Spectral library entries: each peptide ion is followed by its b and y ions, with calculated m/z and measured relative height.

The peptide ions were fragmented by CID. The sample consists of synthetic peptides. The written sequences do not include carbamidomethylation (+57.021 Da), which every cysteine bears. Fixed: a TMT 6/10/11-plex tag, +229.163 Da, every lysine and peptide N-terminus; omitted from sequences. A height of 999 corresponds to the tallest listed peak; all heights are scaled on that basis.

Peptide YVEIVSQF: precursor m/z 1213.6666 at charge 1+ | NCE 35
393.2336 80 b1
492.3019 110 b2
593.3293 60 y5
621.3445 490 b3
734.4286 649 b4
821.4404 20 y7
833.4970 999 b5
920.5291 370 b6
1048.5876 969 b7

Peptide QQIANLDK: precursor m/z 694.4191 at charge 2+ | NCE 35
358.2288 150 b1
359.7185 30 y4 2+
376.2757 839 y1
486.2874 260 b2
491.3027 130 y2
599.3714 230 b3
604.3867 90 y3
670.4086 200 b4
718.4297 140 y4
784.4515 130 b5
789.4668 400 y5
897.5355 130 b6
902.5508 200 y6
1012.5625 999 b7
1030.6094 260 y7

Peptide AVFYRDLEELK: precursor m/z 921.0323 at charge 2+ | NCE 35
301.2073 140 b1
376.2757 450 y1
400.2757 190 b2
430.7682 10 y5 2+
488.2816 60 y6 2+
489.3598 509 y2
491.2714 50 b6 2+
547.3442 230 b3
566.3322 30 y7 2+
612.3347 90 b8 2+
618.4024 490 y3
647.8638 70 y8 2+
676.8560 150 b9 2+
710.4075 150 b4
721.3981 100 y9 2+
733.3981 140 b10 2+
747.4450 150 y4
770.9323 100 y10 2+
860.5291 999 y5
866.5086 430 b5
975.5560 350 y6
981.5355 839 b6
1094.6196 90 b7
1131.6571 70 y7
1223.6622 529 b8
1294.7205 110 y8
1352.7048 539 b9
1441.7888 140 y9
1465.7888 290 b10
1540.8573 70 y10

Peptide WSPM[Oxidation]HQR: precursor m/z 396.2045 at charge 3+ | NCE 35
175.1190 145 y1
220.6219 291 y3 2+
294.1396 18 y4 2+
303.1775 418 y2
342.6660 490 y5 2+
386.1819 109 y6 2+
416.2495 54 b1
440.2365 999 y3
442.7180 164 b5 2+
503.2816 799 b2
506.7473 218 b6 2+
587.2719 91 y4
600.3343 36 b3
684.3246 73 y5
747.3697 127 b4